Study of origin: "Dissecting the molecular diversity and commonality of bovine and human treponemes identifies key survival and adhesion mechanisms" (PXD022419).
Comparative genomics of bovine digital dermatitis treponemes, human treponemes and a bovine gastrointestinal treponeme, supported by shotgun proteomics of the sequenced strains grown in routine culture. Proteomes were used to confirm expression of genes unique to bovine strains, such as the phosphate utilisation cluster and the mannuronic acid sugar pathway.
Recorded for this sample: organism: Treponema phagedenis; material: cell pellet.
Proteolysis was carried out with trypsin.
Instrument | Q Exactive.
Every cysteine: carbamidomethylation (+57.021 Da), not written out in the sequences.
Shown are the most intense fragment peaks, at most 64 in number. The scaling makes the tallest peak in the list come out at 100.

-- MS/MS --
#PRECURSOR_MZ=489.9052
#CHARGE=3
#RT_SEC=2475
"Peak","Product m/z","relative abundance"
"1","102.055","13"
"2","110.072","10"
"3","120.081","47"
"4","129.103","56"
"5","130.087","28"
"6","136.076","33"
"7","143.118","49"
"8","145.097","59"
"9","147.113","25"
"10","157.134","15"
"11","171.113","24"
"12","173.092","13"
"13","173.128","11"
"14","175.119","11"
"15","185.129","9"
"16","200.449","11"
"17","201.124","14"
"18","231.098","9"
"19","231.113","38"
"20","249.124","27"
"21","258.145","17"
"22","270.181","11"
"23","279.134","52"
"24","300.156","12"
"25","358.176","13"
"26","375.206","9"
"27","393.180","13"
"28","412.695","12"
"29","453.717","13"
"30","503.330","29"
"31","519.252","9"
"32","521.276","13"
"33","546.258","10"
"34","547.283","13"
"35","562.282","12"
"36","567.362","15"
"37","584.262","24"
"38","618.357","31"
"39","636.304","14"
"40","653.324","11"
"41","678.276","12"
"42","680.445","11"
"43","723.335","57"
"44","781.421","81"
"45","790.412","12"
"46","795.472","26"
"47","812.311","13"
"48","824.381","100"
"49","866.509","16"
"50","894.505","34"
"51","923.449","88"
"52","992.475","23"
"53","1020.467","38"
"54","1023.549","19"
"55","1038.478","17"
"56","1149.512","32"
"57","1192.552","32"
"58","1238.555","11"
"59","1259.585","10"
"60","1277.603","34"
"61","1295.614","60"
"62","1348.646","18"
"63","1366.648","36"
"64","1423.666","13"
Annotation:
147.11	y1
562.28	y5
812.31	y7
1038.48	y9
1295.61	y12
1366.65	y13
173.09	b2
1192.55	b12
129.10	y1-H2O
130.09	y1-NH3
258.15	y2-H2O
1020.47	y9-H2O
1277.60	y12-H2O
1348.65	y13-H2O
145.10	a2
102.06	imm E
Possible sequences:
  TASGIIIPDSAQEK + a calcium ion in place of two protons (+37.947 Da) (site open) [fairly confident]
Protein match: Co-chaperonin GroES (groS, A0A0B7H2J8)
Protein positions: 21-34
Observed mass: 1466.694 Da